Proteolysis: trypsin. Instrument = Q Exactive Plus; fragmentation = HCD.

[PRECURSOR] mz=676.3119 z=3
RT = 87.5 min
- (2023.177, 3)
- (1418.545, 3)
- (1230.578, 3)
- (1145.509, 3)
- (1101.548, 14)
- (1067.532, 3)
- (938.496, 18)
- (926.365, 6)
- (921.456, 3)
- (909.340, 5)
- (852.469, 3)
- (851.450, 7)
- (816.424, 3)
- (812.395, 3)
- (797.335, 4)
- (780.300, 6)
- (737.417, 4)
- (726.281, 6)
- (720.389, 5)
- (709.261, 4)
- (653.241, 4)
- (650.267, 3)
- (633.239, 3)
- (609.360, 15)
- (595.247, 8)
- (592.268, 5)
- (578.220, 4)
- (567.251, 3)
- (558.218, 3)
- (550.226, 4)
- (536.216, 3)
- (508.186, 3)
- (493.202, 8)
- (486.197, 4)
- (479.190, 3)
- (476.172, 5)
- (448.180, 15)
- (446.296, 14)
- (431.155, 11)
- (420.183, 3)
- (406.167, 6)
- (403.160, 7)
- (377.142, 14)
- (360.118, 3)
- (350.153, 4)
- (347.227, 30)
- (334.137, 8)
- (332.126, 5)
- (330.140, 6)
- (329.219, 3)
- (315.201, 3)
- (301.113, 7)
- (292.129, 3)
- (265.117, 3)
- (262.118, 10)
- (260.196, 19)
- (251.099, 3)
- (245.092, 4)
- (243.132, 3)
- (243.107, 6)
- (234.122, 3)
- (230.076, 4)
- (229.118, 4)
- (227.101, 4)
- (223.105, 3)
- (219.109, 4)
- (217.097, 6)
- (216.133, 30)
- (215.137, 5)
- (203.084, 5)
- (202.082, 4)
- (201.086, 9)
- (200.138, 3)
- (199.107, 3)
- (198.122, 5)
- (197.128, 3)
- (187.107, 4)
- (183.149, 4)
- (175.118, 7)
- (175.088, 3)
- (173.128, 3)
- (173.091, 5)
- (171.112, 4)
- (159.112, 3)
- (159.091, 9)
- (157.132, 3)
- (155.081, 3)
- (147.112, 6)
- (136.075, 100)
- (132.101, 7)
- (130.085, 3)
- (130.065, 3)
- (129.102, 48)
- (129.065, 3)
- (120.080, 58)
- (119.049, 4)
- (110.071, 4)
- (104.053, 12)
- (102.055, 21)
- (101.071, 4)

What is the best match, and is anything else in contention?
FNDAFMAEYSNQYVSKL
Estimated probability: 98%

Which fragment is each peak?
136.075  imm Y
120.080  imm F
216.133  internal SK
347.227  y3
102.055  imm E
260.196  y2
938.496  y8
448.180  b4
609.360  y5
446.296  y4
1101.548  y9
377.142  b3
104.053  imm M
431.155  b4-NH3
262.118  b2
201.086  internal AE
334.137  internal DAF
493.202  internal YSNQ
595.247  b5
132.101  y1
851.450  y7
301.113  internal NDA
243.107  internal NQ
926.365  b8
780.300  b7-NH3
330.140  internal SNQ
406.167  internal NQY
726.281  b6
215.137  y4-NH3²⁺
909.340  b8-NH3
198.122  internal SK-H2O
720.389  y6-NH3
332.126  internal MAE
203.084  internal MA
173.091  internal AE-CO
737.417  y6
245.092  b2-NH3
350.153  internal AFM
202.082  internal SN
187.107  internal VS
709.261  b6-NH3
101.071  imm Q
230.076  internal ND
797.335  b7
578.220  b5-NH3
567.251  a5
175.088  internal MA-CO
159.112  internal VS-CO
315.201  internal VSK
1230.578  y10
329.219  y3-H2O
234.122  a2
479.190  internal FMAE
921.456  y8-NH3
1418.545  b12
292.129  internal QY
251.099  internal YS
420.183  a4
360.118  b3-NH3
223.105  internal YS-CO